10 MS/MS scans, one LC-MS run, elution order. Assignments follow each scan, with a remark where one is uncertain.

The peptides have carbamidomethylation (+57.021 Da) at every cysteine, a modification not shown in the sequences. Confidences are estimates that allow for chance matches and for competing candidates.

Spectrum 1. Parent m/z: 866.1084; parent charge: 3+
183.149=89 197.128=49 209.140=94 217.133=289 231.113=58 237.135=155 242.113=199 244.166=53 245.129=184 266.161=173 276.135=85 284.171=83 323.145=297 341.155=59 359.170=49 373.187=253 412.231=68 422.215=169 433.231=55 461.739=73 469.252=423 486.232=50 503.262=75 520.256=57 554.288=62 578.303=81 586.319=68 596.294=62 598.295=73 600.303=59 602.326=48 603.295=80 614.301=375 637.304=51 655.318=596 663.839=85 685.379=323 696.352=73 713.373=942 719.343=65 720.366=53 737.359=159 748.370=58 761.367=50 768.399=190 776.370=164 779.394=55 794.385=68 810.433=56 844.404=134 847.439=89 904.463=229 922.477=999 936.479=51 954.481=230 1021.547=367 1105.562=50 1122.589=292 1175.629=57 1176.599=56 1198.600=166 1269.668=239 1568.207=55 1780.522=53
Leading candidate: YKGQHVPGSPFQFTVGPLGEGGAHK with an M+1 precursor 0.90
Monoisotopic mass: 2594.3030 Da | Matched intensity: 84% | Organism: Homo sapiens
Fragment matches:
284.171: y2
412.231: y4
469.252: y5
598.295: y6
655.318: y7
768.399: y8
433.231: y9²⁺
922.477: y10
461.739: y10²⁺
1021.547: y11
1122.589: y12
1269.668: y13
614.301: b5
713.373: b6
810.433: b7
954.481: b9
1198.600: b11
663.839: b12²⁺
737.359: b13²⁺
266.161: y2-H2O
637.304: y7-H2O
847.439: y9-H2O
904.463: y10-H2O
1105.562: y12-NH3
596.294: b5-H2O
696.352: b6-NH3
936.479: b9-H2O
685.379: a6
197.128: internal VP
209.140: internal HV-CO
217.133: internal PF-CO
237.135: internal HV
242.113: internal PGS
245.129: internal PF
276.135: internal FQ
323.145: internal GQH
373.187: internal PFQ
422.215: internal GQHV
486.232: internal PGSPF
520.256: internal PFQF

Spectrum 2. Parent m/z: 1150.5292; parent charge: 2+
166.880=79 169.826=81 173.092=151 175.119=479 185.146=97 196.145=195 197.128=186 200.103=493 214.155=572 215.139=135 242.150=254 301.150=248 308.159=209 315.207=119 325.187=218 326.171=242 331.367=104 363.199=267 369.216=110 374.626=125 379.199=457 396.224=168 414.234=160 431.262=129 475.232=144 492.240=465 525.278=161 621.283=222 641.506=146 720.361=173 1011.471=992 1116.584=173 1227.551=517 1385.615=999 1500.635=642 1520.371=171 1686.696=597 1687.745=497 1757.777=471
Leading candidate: QITAQAWDGTTDYQVEETSR with an M+1 precursor 0.90
Monoisotopic mass: 2298.0400 Da | Matched intensity: 75% | Organism: Homo sapiens
Fragment matches:
175.119: y1
363.199: y3
492.240: y4
621.283: y5
720.361: y6
1011.471: y8
1227.551: y10
1385.615: y12
1500.635: y13
1686.696: y14
1757.777: y15
242.150: b2
414.234: b4
325.187: b3-H2O
326.171: b3-NH3
396.224: b4-H2O
214.155: a2
315.207: a3
173.092: internal TA
197.128: internal IT-H2O
200.103: internal AQ
215.139: internal IT
301.150: internal TAQ

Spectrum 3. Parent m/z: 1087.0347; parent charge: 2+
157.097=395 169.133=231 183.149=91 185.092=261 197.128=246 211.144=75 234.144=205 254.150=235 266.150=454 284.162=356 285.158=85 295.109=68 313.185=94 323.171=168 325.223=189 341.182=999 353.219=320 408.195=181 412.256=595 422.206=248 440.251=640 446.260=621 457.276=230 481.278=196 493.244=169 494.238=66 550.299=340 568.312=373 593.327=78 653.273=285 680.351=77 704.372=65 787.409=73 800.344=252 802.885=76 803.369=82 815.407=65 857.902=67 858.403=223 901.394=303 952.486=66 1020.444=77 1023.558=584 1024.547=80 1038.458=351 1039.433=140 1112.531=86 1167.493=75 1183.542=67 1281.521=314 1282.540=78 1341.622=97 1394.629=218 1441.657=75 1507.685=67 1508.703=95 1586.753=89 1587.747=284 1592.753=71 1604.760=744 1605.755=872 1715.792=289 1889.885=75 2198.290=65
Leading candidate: SPVGVQPILNEHTFCAGMSK with an M+1 precursor 0.90
Monoisotopic mass: 2171.0503 Da | Matched intensity: 78% | Organism: Homo sapiens
Fragment matches:
234.144: y2
422.206: y4
493.244: y5
653.273: y6
800.344: y7
901.394: y8
1038.458: y9
1167.493: y10
1281.521: y11
1394.629: y12
1507.685: y13
1604.760: y14
802.885: y14²⁺
185.092: b2
284.162: b3
341.182: b4
440.251: b5
568.312: b6
1020.444: y9-H2O
1586.753: y14-H2O
1587.747: y14-NH3
1715.792: y15-NH3
857.902: y15-H2O²⁺
858.403: y15-NH3²⁺
266.150: b3-H2O
323.171: b4-H2O
550.299: b6-H2O
157.097: a2
313.185: a4
412.256: a5
169.133: internal PV-CO
183.149: internal PI-CO
197.128: internal PV
211.144: internal PI
254.150: internal PVG
285.158: internal GVQ
353.219: internal PVGV
481.278: internal PVGVQ
494.238: internal LNEH
704.372: internal PILNEH
1605.755: y14 iso1

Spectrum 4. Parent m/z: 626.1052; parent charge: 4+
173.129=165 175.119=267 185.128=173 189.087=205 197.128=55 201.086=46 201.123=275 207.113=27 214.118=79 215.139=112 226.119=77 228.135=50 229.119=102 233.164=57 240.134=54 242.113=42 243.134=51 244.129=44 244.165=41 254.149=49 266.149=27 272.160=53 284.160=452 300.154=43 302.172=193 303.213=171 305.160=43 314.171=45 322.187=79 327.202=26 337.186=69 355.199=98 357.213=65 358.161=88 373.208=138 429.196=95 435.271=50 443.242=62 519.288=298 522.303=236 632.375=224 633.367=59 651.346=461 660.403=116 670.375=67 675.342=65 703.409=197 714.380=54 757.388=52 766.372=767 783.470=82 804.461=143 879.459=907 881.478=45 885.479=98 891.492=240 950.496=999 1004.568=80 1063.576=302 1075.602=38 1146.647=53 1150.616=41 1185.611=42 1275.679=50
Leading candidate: LKDLEALLNSKEAALSTALSEKR with an M+1 precursor 0.85
Monoisotopic mass: 2499.3908 Da | Matched intensity: 36% | Organism: Homo sapiens
Fragment matches:
175.119: y1
303.213: y2
519.288: y4
632.375: y5
703.409: y6
804.461: y7
891.492: y8
1004.568: y9
1075.602: y10
1146.647: y11
1275.679: y12
357.213: b3
670.375: b6
783.470: b7
1063.576: y20-H2O²⁺
254.149: internal ALS-H2O
272.160: internal ALS
284.160: internal LST-H2O
302.172: internal LST
314.171: internal LEA
358.161: internal DLE
373.208: internal ALST
429.196: internal DLEA

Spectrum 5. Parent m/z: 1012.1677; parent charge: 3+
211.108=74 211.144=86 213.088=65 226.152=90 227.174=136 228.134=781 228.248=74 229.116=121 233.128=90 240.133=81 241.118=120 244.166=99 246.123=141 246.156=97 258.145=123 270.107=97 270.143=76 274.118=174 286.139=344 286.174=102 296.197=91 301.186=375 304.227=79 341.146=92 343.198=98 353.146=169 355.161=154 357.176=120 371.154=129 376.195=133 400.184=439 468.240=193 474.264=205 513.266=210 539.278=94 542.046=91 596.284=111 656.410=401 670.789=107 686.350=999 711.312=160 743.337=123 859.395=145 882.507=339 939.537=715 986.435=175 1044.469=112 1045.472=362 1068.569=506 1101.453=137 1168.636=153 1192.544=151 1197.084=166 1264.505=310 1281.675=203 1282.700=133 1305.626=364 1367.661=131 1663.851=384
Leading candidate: GDINIEGPSMNIEGPDLNVEGPEGGLKGPK with an M+1 precursor 0.70; or GDINIEGPSMN[Deamidated]IEGPDLNVEGPEGGLKGPK 0.20
Organism: Homo sapiens
Fragment matches for the leading candidate:
244.166: y2
301.186: y3
656.410: y7
882.507: y9
939.537: y10
1068.569: y11
1281.675: y13
1663.851: y17
286.139: b3
400.184: b4
513.266: b5
258.145: a3
228.134: internal GGL
270.107: internal GPD
341.146: internal GPEG
357.176: internal NIE
371.154: internal EGPS

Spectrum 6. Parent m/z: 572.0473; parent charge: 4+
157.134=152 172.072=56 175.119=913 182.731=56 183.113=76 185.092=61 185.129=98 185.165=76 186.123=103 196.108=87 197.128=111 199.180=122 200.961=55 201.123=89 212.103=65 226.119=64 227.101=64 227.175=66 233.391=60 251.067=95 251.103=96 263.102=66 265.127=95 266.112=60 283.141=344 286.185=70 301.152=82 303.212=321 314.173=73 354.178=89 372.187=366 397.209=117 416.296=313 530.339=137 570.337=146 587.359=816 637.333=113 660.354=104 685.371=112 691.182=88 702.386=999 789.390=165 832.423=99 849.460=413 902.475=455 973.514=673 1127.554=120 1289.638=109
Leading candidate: DGKALERFLQDYFDGNLKR 0.99
Monoisotopic mass: 2284.1600 Da | Matched intensity: 66% | Organism: Homo sapiens
Fragment matches:
175.119: y1
303.212: y2
416.296: y3
530.339: y4
587.359: y5
702.386: y6
849.460: y7
1127.554: y9
301.152: b3
372.187: b4
637.333: b11²⁺
286.185: y2-NH3
570.337: y5-NH3
685.371: y6-NH3
832.423: y7-NH3
283.141: b3-H2O
354.178: b4-H2O
157.134: internal AL-CO
172.072: internal GN
185.129: internal AL
186.123: internal GK
263.102: internal FD
314.173: internal ALE

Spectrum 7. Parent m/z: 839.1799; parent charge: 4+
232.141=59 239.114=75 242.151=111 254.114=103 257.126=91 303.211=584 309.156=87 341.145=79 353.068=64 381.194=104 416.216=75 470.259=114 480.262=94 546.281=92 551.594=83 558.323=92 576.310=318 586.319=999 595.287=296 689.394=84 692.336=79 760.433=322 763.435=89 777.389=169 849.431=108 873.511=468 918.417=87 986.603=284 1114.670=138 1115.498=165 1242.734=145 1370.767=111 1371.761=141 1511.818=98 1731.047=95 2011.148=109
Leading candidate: KSEAAVPPWVDTNDEETIQ[Deamidated]QQILALSADKR 0.35; or KSEAAVPPWVDTNDEETIQQQILALSADKR with an M+1 precursor 0.30; or KSEAAVPPWVDTN[Deamidated]DEETIQQQILALSADKR 0.15; or KSEAAVPPWVDTNDEETIQQ[Deamidated]QILALSADKR 0.05
Organism: Homo sapiens
Fragment matches for the leading candidate:
303.211: y2
576.310: y5
689.394: y6
760.433: y7
873.511: y8
986.603: y9
1114.670: y10
1242.734: y11
1371.761: y12
416.216: b4
586.319: b6
558.323: a6
242.151: internal QI
257.126: internal QQ
381.194: internal PPW
480.262: internal VPPW
595.287: internal PPWVD

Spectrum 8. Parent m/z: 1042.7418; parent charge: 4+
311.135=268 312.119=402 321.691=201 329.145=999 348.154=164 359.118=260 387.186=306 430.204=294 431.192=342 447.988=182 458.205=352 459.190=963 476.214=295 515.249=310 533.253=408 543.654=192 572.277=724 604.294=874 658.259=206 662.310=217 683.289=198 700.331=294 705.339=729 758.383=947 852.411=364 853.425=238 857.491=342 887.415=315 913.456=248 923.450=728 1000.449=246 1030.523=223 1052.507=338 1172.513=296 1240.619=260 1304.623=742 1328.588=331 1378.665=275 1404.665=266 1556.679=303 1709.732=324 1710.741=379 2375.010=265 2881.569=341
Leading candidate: QEAFLENEDLGNSLGSAEALLQKHEDFEEAFTAQEEK with an M+1 precursor 0.65; or QEAFLENEDLGNSLGSAEALLQ[Deamidated]KHEDFEEAFTAQEEK 0.20
Organism: Homo sapiens
Fragment matches for the leading candidate:
533.253: y4
604.294: y5
705.339: y6
852.411: y7
923.450: y8
1328.588: y11
1709.732: y14
329.145: b3
476.214: b4
387.186: y3-H2O
515.249: y4-H2O
311.135: b3-H2O
312.119: b3-NH3
458.205: b4-H2O
459.190: b4-NH3
572.277: b5-NH3
700.331: b6-H2O
1172.513: b10-NH3
348.154: internal EAF
359.118: internal NED
1710.741: y14 iso1

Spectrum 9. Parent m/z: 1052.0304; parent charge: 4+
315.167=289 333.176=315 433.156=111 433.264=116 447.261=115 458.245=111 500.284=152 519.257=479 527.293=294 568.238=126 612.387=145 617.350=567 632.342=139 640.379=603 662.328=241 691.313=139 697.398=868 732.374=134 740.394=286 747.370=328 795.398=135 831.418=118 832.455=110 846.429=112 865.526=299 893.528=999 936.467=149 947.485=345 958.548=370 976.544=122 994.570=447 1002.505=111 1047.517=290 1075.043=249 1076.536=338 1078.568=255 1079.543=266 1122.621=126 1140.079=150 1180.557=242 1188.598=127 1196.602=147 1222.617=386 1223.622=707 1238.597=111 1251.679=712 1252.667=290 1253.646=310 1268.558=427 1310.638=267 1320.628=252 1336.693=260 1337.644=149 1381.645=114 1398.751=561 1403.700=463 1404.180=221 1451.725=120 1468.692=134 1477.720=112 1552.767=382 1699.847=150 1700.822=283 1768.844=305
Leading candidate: LREQLGPVTQEFWDNLEKETEGLRQEMSKDLEEVK with an M+1 precursor 0.90
Monoisotopic mass: 4203.0794 Da | Matched intensity: 44% | Organism: Homo sapiens
Fragment matches:
617.350: y5
732.374: y6
831.418: y14²⁺
1075.043: y18²⁺
1310.638: y22²⁺
1403.700: y23²⁺
527.293: b4
640.379: b5
697.398: b6
893.528: b8
447.261: b8²⁺
994.570: b9
1122.621: b10
1251.679: b11
1398.751: b12
1699.847: b14
1196.602: b30³⁺
1468.692: y24-NH3²⁺
976.544: b9-H2O
612.387: a5
865.526: a8
1047.517: precursor-NH3⁴⁺

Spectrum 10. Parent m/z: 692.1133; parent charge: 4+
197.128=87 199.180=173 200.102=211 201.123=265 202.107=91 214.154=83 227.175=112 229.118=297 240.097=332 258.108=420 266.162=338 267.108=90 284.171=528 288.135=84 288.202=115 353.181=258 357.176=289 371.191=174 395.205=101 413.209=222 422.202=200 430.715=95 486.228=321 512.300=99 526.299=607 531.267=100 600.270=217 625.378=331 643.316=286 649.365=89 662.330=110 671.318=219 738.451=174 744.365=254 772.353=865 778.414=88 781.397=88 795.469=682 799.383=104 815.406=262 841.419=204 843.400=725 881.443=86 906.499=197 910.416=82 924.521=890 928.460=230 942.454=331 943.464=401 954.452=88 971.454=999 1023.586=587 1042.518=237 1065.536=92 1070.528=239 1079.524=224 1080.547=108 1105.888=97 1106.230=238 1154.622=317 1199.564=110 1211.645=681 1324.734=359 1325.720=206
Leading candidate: ATGREQEAQVEQLLGMVEGLVLEHK with an M+1 precursor 0.90
Monoisotopic mass: 2763.4225 Da | Matched intensity: 78% | Organism: Homo sapiens
Fragment matches:
284.171: y2
413.209: y3
526.299: y4
625.378: y5
738.451: y6
795.469: y7
924.521: y8
1023.586: y9
512.300: y9²⁺
1154.622: y10
1211.645: y11
1324.734: y12
643.316: b6
772.353: b7
843.400: b8
422.202: b8²⁺
971.454: b9
486.228: b9²⁺
1070.528: b10
1199.564: b11
266.162: y2-H2O
395.205: y3-H2O
906.499: y8-H2O
744.365: a7
815.406: a8
943.464: a9
199.180: internal LL-CO
200.102: internal AQ
201.123: internal VE-CO
227.175: internal LL
229.118: internal VE
240.097: internal EQ-H2O
258.108: internal EQ
267.108: internal EH
288.135: internal GMV
353.181: internal EQL-H2O
357.176: internal QVE
371.191: internal EQL

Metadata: Source species: Homo sapiens. Protein digestion was performed with trypsin. Fragmentation method: HCD.